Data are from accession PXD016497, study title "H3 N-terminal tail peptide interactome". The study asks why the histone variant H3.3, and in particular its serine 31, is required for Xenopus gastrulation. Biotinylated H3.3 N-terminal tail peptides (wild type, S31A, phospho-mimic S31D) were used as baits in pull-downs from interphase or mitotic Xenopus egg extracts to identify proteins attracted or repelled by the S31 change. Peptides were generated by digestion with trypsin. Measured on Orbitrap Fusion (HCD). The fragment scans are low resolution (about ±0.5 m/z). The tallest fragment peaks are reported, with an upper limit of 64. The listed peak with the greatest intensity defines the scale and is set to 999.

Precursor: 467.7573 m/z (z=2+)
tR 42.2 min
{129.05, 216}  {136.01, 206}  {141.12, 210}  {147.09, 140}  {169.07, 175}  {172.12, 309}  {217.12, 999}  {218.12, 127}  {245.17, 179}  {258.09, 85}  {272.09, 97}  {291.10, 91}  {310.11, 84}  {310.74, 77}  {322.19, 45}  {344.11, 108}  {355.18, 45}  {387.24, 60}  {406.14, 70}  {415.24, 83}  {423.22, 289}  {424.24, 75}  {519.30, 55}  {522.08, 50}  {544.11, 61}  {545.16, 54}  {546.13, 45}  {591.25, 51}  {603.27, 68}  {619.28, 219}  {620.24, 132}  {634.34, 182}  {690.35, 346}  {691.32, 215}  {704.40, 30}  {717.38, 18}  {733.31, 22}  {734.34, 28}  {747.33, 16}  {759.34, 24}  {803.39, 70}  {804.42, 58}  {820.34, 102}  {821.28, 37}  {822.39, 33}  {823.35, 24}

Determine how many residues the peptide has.
Number of residues: 8.

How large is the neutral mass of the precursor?
The value is 933.500 Da, the product of (m/z − 1.00728) and 2.

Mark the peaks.
y1 at 147.09; y3 at 423.22; y5 at 619.28; y5(2+) at 310.11; y6 at 690.35; y7 at 803.39; b2 at 245.17; y1-H2O at 129.05; y2-H2O at 258.09; y3-NH3 at 406.14; a2 at 217.12; y3 M+1 at 424.24

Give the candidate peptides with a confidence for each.
MIAPVFEK
Certainty: secure, 99%
Next best: none close

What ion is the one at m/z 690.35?
m/z 690.35 is labelled y6, which refers to the last 6 residues (APVFEK), charge 1+.